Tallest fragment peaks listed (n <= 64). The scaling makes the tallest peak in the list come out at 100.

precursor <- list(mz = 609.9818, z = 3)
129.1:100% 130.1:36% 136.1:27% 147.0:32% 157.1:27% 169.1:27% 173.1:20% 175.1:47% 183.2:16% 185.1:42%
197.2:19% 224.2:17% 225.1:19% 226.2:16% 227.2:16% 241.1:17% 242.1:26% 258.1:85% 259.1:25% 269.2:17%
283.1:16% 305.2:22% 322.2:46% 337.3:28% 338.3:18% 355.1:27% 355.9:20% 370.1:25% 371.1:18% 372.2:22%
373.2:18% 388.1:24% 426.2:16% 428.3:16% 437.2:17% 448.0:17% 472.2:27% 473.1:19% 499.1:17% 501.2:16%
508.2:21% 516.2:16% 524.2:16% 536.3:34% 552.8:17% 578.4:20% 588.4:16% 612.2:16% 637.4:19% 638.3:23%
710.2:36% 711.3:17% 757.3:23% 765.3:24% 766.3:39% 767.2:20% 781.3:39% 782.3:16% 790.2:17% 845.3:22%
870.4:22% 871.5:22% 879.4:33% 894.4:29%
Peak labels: {"175.1": "y1 +R", "322.2": "y2 +M(+15.99)", "437.2": "y3 +D", "536.3": "y4 +V", "337.3": "y5^2+ +H", "242.1": "b2 +KL", "870.4": "b7", "578.4": "b10^2+ +LAT", "157.1": "y1-H2O", "224.2": "b2-H2O", "757.3": "b6 or y6-NH3"}
Top candidate: KLQEEELLATHVDM(+15.99)R
Chance of being right: 99%
PTMs: oxidation on M14
Measured neutral mass: 1826.924 Da
Stretches of unproven order: K1-L2, Q3-L7, L8-T10

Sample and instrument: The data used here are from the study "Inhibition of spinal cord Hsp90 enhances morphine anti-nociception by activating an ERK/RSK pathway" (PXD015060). The sample originates from Mus musculus. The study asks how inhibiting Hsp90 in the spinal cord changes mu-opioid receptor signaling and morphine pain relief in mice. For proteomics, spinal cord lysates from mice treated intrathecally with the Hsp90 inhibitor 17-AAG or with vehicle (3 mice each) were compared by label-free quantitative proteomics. The sample: material: spinal cord lysate; extract: SDS-PAGE gel slice, in-gel trypsin digest. MS instrument: Orbitrap Fusion Lumos. Fragment tolerance: 0.5 m/z.